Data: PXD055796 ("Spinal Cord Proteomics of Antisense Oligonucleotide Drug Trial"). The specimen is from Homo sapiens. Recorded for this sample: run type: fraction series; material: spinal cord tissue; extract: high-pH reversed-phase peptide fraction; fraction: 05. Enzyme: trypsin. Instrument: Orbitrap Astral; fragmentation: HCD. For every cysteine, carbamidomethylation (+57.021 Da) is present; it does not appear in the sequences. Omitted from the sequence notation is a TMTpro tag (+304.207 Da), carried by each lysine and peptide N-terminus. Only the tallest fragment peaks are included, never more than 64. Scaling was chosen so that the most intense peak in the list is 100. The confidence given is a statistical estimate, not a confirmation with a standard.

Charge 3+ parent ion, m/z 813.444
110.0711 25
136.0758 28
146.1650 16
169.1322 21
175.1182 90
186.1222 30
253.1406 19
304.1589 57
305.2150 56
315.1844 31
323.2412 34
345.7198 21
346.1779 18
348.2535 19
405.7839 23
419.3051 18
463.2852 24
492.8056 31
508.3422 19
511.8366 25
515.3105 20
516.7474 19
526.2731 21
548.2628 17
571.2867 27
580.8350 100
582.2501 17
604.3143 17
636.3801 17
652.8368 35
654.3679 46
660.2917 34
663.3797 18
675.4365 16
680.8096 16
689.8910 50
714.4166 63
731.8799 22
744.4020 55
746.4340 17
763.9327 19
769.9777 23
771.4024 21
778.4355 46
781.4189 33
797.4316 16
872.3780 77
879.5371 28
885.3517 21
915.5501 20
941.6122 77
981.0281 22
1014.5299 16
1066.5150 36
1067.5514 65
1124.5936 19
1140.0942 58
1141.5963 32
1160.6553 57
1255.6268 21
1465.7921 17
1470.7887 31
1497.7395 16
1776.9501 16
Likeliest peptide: AGVMLTVGTKPDGSPDER
Confidence: 90%
PTMs: only the fixed ones | Share of listed intensity explained: 22% | Cleavages seen: 8 of 17 | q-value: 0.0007 | Protein match: Transient receptor potential cation channel subfamily V member 2 (TRPV2, Q9Y5S1) | Measured neutral mass: 2437.310 Da
Explained peaks: 175.12 is y1 | 304.16 is y2 | 305.22 is whole tag | 348.25 is a1 | 652.84 is y9 2+ | 660.29 is y6 | 663.38 is b4 | 731.88 is y11 2+ | 781.42 is y12 2+ | 872.38 is y8